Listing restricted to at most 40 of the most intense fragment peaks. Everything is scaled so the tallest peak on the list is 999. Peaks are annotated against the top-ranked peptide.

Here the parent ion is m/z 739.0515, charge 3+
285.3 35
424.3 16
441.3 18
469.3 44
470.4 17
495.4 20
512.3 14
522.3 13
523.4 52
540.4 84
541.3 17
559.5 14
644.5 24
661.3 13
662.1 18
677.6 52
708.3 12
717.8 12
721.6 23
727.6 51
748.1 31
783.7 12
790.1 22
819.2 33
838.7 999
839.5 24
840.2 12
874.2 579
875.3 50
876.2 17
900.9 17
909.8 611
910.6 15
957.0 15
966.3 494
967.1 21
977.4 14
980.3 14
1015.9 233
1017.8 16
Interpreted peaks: 285.3 = b3 | 469.3 = b5 | 470.4 = b5 M+1 | 523.4 = b6-NH3 | 540.4 = b6 | 541.3 = b6 M+1 | 644.5 = y18(3+) | 721.6 = b15-H2O(2+) | 790.1 = y14(2+) | 838.7 = y15(2+) | 874.2 = y16(2+) | 909.8 = y17(2+) | 966.3 = y18(2+) | 1015.9 = y19(2+)
Call: GQVLAAPGSITPHTEFKAEVY, probable
Chemical formula: C101H155N25O31; Error: +0.3 ppm; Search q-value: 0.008; Organism: Staphylococcus aureus; Precursor neutral mass: 2214.133 Da; Specificity: one end was not made by the enzyme; Order not shown by the fragments: G1-Q2, G8-Y21

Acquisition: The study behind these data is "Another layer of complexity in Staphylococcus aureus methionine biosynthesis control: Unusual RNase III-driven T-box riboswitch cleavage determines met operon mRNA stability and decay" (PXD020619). Sample: Staphylococcus aureus subsp. aureus str. Newman. Sample details: strain: Newman; material: cells; medium: chemically defined medium without methionine; treatment: methionine addition after methionine deprivation; dose: 10 mM methionine. Proteins were proteolysed with trypsin. Fragment m/z values are accurate only to about 0.5.